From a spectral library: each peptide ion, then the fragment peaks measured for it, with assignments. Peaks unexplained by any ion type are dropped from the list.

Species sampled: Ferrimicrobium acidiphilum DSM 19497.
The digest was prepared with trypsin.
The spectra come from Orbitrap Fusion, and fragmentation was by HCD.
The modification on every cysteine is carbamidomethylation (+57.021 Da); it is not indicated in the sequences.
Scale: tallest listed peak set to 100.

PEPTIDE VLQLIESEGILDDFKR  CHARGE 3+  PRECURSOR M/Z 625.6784
175.118	5	y1
185.165	64	a2
213.160	29	b2
214.157	12	int(LQ-CO)
217.085	5	int(ES)
242.150	28	int(LQ)
243.135	10	int(IE)
341.219	32	b3
355.234	8	int(LQL)
397.216	5	y6++
450.282	10	y3
454.304	15	b4
482.268	9	y8++
546.789	12	y9++
565.308	17	y4
590.307	37	y10++
645.821	27	y11-H2O++
654.829	53	y11++
680.339	27	y5
711.371	66	y12++
758.905	7	y13-H2O++
767.913	100	y13++
775.419	7	y6-H2O
793.424	48	y6
822.938	38	y14-H2O++
823.433	84	y14-NH3++
831.943	79	y14++
888.484	19	y15++
906.504	12	y7
963.530	48	y8
969.526	9	b9
1092.568	14	y9
1179.602	38	y10
1308.648	34	y11
1421.735	11	y12
Posterior probability: 99%

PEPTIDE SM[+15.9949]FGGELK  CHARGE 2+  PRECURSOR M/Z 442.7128
115.051	1	int(GG)
120.081	2	immonium F
129.102	8	y1-H2O
130.086	5	y1-NH3
147.113	11	y1
171.076	13	b2-CH4SO
217.065	2	b2-H2O
235.075	28	b2
242.187	2	y2-H2O
243.133	1	int(EL)
244.093	4	int(GGE)
260.197	21	y2
262.118	2	int(FGG)
300.156	1	int(GEL)
318.144	2	b3-CH4SO
357.176	4	int(GGEL)
367.197	7	y7-CH4SO++
382.142	2	b3
391.162	10	int(FGGE)
399.196	4	y7++
410.714	33	precursor-CH4SO++
433.705	1	precursor-H2O++
446.261	5	y4
503.282	31	y5
561.231	5	b6-CH4SO
632.338	3	y6-H2O
650.350	100	y6
797.388	2	y7
Posterior probability: 99%